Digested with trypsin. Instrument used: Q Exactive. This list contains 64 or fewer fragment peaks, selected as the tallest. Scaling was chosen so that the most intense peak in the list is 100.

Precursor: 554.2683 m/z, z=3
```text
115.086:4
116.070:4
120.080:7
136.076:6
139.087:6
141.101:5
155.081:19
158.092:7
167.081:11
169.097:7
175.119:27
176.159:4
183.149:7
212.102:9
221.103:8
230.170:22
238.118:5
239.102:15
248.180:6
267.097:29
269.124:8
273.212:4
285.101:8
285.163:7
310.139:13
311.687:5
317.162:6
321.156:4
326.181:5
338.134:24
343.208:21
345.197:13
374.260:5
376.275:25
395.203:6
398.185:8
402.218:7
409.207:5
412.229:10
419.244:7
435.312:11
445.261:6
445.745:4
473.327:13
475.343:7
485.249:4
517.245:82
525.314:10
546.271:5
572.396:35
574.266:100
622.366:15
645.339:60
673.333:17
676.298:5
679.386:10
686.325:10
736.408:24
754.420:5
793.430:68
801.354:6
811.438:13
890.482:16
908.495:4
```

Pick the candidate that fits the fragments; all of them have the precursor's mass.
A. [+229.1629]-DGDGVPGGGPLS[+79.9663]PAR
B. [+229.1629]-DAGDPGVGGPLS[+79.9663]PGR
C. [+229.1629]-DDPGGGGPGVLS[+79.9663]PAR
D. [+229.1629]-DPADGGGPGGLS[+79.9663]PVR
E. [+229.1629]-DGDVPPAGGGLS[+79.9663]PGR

(A)
In terms of matched b and y ions, the counts are 7 for A, 2 for B, 3 for C, 3 for D and 4 for E.

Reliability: high, 99%
Peaks accounted for:
- 141.10: int PA-CO
- 155.08: int PG
- 158.09: y1-NH3
- 169.10: int PA
- 175.12: y1
- 212.10: int PGG
- 230.17: intact tag
- 269.12: int PGGG
- 311.69: y6-H3PO4(2+)
- 326.18: y3-NH3
- 343.21: y3
- 345.20: b1
- 402.22: b2
- 412.23: y4-H3PO4
- 445.75: y10-H3PO4(2+)
- 517.25: b3
- 525.31: y5-H3PO4
- 546.27: a4
- 574.27: b4
- 622.37: y6-H3PO4
- 645.34: a5
- 673.33: b5
- 679.39: y7-H3PO4
- 736.41: y8-H3PO4
- 793.43: y9-H3PO4
- 890.48: y10-H3PO4